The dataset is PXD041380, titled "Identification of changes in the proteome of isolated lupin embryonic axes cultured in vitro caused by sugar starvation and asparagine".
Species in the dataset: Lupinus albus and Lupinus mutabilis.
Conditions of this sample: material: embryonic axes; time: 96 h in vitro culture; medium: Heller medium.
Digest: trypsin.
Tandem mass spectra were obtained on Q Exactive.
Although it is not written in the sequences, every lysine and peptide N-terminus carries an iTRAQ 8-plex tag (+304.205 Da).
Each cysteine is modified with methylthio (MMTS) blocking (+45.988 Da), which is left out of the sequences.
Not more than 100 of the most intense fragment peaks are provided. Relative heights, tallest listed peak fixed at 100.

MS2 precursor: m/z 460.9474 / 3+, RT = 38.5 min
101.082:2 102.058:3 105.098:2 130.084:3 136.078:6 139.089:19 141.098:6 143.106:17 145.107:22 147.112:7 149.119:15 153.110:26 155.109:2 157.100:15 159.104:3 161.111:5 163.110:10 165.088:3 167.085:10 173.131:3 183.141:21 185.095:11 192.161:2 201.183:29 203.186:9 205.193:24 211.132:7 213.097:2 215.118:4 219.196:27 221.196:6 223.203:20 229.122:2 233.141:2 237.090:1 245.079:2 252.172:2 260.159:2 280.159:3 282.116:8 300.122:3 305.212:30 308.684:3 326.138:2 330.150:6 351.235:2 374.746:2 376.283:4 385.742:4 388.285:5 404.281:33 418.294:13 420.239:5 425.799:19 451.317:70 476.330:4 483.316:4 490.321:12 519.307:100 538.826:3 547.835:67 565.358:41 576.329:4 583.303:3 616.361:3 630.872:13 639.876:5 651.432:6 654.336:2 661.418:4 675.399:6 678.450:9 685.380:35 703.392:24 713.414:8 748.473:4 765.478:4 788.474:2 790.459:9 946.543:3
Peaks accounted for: {"451.317": "y1", "565.358": "y2", "678.450": "y3", "765.478": "y4", "404.281": "b1", "519.307": "b2", "616.361": "b3", "703.392": "b4", "661.418": "y3-NH3", "685.380": "b4-H2O", "376.283": "a1", "675.399": "a4", "305.212": "tag ion"}
Possible identities: {"VDPSLNK": 0.99}
Modified residues: only the fixed ones | Chemical formula: C47[13C]14H105N15[15N]2O18 | Error: -2.2 ppm | Share of listed intensity explained: 39% | Measured neutral mass: 1379.820 Da | Peptide ends: one end was not made by the enzyme